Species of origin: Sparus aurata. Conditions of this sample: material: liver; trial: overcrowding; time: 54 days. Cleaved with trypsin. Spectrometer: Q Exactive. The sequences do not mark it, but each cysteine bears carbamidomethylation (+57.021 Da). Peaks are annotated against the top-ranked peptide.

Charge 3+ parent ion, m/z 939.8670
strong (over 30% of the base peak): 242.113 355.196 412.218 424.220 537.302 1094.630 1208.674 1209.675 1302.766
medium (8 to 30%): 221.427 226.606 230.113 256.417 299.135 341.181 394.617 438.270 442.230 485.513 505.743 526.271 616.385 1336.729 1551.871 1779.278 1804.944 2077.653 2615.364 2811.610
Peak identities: y6 616.385, y11 1094.630, y12 1208.674, y13 1336.729, b2 242.113, b3 355.196, b4 442.230, b4-H2O 424.220, b5-H2O 537.302, SAA internal 230.113, y12 iso1 1209.675
Top hit: [Acetyl]-AQLSIVSGSVGLITLQNPPVNALSAAVR
Reliability: fairly high
Calculated mass: 2816.5760 Da; Precursor error: +1.1 ppm; Cleavages seen: 7 of 27; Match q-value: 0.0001; Protein's organism: Sparus aurata; Observed mass: 2816.579 Da; Order not shown by the fragments: A1-Q2, I5-L15, P18-A22, L23-R28